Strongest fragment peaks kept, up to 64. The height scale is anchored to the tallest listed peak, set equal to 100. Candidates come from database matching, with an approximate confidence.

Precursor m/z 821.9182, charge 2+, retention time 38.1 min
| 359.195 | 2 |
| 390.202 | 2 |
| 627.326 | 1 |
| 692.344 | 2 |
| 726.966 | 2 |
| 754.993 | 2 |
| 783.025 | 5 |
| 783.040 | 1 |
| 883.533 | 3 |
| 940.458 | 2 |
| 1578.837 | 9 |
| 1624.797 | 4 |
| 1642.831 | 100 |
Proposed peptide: IFEANKPM[Oxidation]LSHPDK
Confidence in the match: 60%
Measured neutral mass: 1641.822 Da
Peak annotations:
- y3+, 359.195
- y8+, 940.458
- y11++, 627.326
- b3+, 390.202
- precursor+, 1642.831

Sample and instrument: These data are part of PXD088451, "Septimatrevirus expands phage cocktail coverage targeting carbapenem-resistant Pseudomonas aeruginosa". Cleaved with trypsin. MS/MS acquired on timsTOF HT.